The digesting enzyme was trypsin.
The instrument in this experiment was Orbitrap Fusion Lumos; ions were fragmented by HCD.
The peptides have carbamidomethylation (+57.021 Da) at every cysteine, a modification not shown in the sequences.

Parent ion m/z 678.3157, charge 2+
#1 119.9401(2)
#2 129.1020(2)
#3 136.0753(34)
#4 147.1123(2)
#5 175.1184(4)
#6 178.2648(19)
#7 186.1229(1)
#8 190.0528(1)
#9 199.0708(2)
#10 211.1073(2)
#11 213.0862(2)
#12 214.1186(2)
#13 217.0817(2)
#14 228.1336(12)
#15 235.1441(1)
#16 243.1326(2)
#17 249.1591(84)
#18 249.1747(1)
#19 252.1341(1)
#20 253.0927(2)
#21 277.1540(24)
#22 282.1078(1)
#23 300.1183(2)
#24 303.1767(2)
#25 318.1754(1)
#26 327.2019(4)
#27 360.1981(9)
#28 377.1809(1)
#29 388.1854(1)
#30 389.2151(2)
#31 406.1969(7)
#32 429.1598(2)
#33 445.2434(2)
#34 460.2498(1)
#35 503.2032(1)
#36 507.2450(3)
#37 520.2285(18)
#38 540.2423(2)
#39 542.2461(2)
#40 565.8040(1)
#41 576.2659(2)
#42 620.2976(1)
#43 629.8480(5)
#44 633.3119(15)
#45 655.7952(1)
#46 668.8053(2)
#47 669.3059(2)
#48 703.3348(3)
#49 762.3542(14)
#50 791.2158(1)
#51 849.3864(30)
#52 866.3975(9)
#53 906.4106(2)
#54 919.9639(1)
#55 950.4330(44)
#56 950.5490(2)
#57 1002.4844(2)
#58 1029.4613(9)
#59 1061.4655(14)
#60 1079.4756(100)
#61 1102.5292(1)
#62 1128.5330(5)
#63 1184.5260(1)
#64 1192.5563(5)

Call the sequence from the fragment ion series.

From precursor m/z 678.3157 and charge 2+, the neutral mass comes to 1354.617 Da.

y series | from C-terminus | start H2O + H+ (19.018):
y1 175.1184: +156.1006 = R
y ion 303.1767: +128.0583 = maybe Q, or A + G; order not shown
y ion 360.1981: +57.0214 = G
y ion 520.2285: +160.0304 = C(+57.02)
y ion 633.3119: +113.0834 = L/I
y ion 762.3542: +129.0423 = E
y ion 849.3864: +87.0322 = S
y ion 950.4330: +101.0466 = T
y ion 1079.4756: +129.0426 = E
y ion 1192.5563: +113.0807 = L/I
From the final y ion to the full peptide (MH+): 163.07 = Y

b series, N-terminal residue first, counted from a proton (1.007):
b2 277.1540: +276.1467 = maybe L/I + Y; order not shown
b3 406.1969: +129.0429 = E
b4 507.2450: +101.0481 = T

Combined: YLETSELCG(128.0583 Da)R. These steps give only the mass of each gap. L = Leu or Ile.

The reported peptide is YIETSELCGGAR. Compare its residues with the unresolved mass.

128.0583: GA, 128.059 by calculation
The peptide's calculated mass is 1354.619 Da.

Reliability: secure
Peaks accounted for: [(1079.4756, "y10"), (249.1591, "a2"), (950.4330, "y9"), (136.0753, "immonium Y"), (849.3864, "y8"), (277.1540, "b2"), (520.2285, "y5"), (633.3119, "y6"), (1061.4655, "y10-H2O"), (762.3542, "y7"), (360.1981, "y4"), (406.1969, "b3"), (1192.5563, "y11"), (175.1184, "y1"), (507.2450, "b4"), (243.1326, "int IE"), (303.1767, "y3"), (669.3059, "p-H2O++"), (540.2423, "y10++"), (199.0708, "int SE-H2O"), (217.0817, "int SE"), (576.2659, "b5-H2O"), (388.1854, "b3-H2O"), (503.2032, "y5-NH3")]